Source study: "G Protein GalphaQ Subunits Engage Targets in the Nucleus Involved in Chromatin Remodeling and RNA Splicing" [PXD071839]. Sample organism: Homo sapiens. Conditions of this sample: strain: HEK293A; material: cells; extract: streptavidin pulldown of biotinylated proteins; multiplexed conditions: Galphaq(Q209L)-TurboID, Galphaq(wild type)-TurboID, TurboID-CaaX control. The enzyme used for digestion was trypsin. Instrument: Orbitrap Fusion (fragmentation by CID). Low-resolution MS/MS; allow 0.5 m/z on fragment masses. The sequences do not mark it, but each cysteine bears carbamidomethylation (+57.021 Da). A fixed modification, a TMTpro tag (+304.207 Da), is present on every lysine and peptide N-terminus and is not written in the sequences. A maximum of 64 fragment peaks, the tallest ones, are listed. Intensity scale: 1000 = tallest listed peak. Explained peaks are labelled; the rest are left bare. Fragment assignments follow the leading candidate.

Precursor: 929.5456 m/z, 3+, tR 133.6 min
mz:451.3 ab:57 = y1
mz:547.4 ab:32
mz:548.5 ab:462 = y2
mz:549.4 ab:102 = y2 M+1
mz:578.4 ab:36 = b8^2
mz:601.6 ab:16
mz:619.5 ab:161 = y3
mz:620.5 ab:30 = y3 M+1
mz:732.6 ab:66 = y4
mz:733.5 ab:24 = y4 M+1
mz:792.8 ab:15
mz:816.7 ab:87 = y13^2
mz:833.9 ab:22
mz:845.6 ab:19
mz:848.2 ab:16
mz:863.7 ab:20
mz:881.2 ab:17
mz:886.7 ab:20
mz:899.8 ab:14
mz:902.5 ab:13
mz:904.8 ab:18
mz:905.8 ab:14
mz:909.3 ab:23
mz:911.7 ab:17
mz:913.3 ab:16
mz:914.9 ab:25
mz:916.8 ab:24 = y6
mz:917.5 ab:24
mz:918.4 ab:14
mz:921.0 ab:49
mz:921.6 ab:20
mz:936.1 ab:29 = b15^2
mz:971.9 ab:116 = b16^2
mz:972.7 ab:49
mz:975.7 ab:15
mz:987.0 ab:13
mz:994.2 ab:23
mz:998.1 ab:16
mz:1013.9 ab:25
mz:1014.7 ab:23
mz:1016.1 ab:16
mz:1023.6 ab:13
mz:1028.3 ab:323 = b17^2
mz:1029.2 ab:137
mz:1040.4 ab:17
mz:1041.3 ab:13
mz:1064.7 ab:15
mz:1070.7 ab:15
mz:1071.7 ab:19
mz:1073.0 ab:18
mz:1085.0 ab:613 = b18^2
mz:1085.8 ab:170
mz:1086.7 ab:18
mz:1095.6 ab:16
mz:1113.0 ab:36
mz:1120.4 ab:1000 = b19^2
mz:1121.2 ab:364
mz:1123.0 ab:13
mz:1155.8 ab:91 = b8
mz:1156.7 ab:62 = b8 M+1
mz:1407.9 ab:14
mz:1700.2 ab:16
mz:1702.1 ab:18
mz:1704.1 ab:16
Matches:
#1 IAPSHTMIPPATYSVALLAPK | 0.90
Mods: only the fixed ones | Chemical formula: C117[13C]14H214N26[15N]4O33S | Mass error: +3.2 ppm | Backbone bonds with an ion: 7 of 20 | Precursor neutral mass: 2785.615 Da | Order not shown by the fragments: I1-I8, P9-V15